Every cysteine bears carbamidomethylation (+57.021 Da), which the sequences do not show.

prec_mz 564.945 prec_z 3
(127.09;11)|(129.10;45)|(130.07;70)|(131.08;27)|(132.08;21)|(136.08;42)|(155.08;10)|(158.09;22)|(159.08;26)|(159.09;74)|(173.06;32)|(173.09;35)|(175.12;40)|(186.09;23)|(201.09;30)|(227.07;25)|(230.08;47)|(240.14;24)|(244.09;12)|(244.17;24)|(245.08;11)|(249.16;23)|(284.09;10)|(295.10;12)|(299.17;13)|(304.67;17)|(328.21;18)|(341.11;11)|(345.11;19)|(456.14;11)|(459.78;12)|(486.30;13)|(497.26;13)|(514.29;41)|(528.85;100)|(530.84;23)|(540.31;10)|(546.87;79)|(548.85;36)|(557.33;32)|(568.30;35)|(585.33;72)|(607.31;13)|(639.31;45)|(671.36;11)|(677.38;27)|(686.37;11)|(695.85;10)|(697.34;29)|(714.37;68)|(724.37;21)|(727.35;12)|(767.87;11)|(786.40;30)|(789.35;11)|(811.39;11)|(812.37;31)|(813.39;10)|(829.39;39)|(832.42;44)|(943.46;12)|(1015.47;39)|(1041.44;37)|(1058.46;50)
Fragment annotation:
131.08	a2
158.09	y1-NH3
159.08	b2
175.12	y1
607.31	y10-CH4SO++
639.31	y10++
677.38	y5
695.85	y11++
724.37	y12++
767.87	y13++
811.39	y14++
Match: ASSGLNEDEIQKM[Oxidation]VR (0.90)
Modified residues: oxidation on M13 | Chemical formula: C68H117N21O27S | Calculated monoisotopic mass: 1691.8148 Da | Cleavages seen: 7 of 14 | Measured neutral mass: 1691.813 Da | Order not fixed by the main ion series: N6-I10, Q11-V14

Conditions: The protein sample was treated with trypsin for digestion. Spectra were recorded on Q Exactive using HCD fragmentation.